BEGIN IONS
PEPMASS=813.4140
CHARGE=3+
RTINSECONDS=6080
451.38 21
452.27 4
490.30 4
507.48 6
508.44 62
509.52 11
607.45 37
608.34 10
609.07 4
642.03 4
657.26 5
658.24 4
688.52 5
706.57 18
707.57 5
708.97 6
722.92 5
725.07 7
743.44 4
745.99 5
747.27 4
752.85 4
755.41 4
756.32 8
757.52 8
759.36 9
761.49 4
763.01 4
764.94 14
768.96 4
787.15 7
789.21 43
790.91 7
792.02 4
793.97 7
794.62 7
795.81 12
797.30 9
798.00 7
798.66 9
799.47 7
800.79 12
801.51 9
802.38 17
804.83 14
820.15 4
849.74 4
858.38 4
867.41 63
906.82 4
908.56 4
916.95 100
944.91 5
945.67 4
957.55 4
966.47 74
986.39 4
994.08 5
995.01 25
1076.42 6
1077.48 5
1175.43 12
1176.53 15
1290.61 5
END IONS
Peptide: [TMTpro]-SAT[Phospho]DADMVNSGWLVVGK[TMTpro]
Est. probability: 70%
Other candidates: [TMTpro]-S[Phospho]ATDADMVNSGWLVVGK[TMTpro] [30%]
Protein: Golgi-specific brefeldin A-resistance guanine nucleotide exchange factor 1 (Gbf1, Q6DFZ1)
Measured neutral mass: 2437.220 Da
Ion assignments, taking the likeliest candidate:
ion	m/z
y1	451.38
y2	508.44
y3	607.45
y4	706.57
y12(2+)	804.83
b4	759.36
b7	1076.42
b8	1175.43
y4-H2O	688.52
b12-H3PO4(2+)	761.49
a5	802.38
b12-H2O(2+) or y5-H2O	801.51
y1 M+1	452.27
y2 M+1	509.52
y3 M+1	608.34
y4 M+1	707.57

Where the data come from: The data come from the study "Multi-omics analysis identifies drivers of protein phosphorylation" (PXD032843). Sample from Mus musculus. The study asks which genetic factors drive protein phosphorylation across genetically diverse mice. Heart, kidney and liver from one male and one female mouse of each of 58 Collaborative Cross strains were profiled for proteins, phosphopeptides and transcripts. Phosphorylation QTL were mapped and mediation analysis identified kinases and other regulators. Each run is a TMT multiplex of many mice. Experimental condition: strain: Collaborative Cross strains (mixed in multiplex); material: kidney; treatment: fasted 6 hours; extract: Fe-NTA phosphopeptide enrichment; multiplexed samples: male and female mice of 58 Collaborative Cross strains plus pooled reference. Proteolysis: trypsin. Fragmentation type: CID. Fragment tolerance: 0.5 m/z.